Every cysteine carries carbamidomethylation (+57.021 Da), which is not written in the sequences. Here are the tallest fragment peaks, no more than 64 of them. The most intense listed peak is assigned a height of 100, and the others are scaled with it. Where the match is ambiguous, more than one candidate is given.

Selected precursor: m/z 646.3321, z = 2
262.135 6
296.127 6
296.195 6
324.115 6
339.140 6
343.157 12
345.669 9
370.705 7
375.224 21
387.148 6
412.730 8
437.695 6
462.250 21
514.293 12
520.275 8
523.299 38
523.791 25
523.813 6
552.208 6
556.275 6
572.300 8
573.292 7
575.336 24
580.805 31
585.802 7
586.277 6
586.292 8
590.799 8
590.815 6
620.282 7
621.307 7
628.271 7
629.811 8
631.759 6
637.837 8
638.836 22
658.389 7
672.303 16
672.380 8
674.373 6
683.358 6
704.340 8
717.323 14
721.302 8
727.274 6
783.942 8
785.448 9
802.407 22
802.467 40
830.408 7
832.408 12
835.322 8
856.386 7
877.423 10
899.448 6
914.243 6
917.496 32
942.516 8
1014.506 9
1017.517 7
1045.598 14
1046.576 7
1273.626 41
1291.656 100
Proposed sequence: MDKDNLISLDK
Posterior probability: 99%
Mods: none | Molecular formula: C54H94N14O20S | Monoisotopic mass: 1290.6490 Da | Mass error: +0.5 ppm | Explained intensity: 48% | Cleavages seen: 8 of 10 | Measured neutral mass: 1290.650 Da | Order not shown by the fragments: N5-L6, D10-K11
Annotated peaks: y2 262.135, y3 375.224, y4 462.250, y5 575.336, y7 802.467, y8 917.496, y9 1045.598, y9++ 523.299, y10++ 580.805, b6 717.323, b7 830.408, y7-NH3 785.448, y9-H2O++ 514.293, y10-NH3++ 572.300, a7 802.407, p 1291.656

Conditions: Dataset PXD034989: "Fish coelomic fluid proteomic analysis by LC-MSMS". Protease for the digest: trypsin. Tandem mass spectra were obtained on timsTOF Pro.